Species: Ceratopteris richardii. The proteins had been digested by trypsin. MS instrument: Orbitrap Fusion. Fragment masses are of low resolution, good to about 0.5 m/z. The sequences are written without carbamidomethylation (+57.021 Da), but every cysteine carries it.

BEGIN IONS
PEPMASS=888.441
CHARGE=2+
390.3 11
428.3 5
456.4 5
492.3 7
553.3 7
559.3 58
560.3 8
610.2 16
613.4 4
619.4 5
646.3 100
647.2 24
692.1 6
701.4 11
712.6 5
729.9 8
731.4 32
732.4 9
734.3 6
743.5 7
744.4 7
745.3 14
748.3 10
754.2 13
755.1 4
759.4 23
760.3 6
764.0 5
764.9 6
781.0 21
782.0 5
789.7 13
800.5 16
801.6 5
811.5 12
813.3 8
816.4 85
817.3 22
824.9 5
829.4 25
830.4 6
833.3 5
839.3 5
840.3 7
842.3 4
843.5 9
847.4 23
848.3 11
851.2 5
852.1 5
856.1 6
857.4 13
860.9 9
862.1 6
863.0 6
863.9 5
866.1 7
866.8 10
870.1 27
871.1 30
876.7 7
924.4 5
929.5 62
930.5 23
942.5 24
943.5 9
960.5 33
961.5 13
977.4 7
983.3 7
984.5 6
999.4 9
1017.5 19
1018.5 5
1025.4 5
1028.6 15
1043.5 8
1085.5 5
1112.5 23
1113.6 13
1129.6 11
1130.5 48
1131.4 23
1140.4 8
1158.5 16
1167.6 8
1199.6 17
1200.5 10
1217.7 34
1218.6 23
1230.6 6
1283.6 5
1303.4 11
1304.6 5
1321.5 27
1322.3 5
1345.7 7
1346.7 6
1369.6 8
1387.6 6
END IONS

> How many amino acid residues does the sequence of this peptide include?
The peptide is 17 residues long.

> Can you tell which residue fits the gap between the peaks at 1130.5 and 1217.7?
Delta = 87.2; match: serine (S) (residue mass 87.0).

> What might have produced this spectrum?
AMEVDTTVLGLSPEDAK
Probability correct: 99%
Alternatives: none in contention

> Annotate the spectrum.
y6+ 646.3, y8+ 816.4, y9+ 929.5, y5+ 559.3, b11+ 1130.5, b12+ 1217.7, b9+ 960.5, b8-H2O+ 829.4, b9-H2O+ 942.5, y9+ 13C 930.5, b8+ 847.4, b11-H2O+ or y11-NH3+ 1112.5, b11+ 13C 1131.4, b12+ 13C 1218.6, y7+ 759.4, y8+ 13C 817.3, b10+ 1017.5, b12-H2O+ 1199.6, y10+ 1028.6, b9+ 13C 961.5, y11+ 1129.6, b8+ 13C 848.3, b7+ 748.3, b12-H2O+ 13C 1200.5, b9-H2O+ 13C 943.5, b10-H2O+ 999.4, y5+ 13C 560.3, y13+ 1345.7, b8-H2O+ 13C 830.4, y7+ 13C 760.3, y12+ 1230.6, y13+ 13C 1346.7, b10+ 13C 1018.5

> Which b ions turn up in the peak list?
b7, b8, b9, b10, b11 and b12.

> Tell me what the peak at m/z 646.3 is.
At m/z 646.3: y6+, corresponding to the last 6 residues (SPEDAK), charge 1+.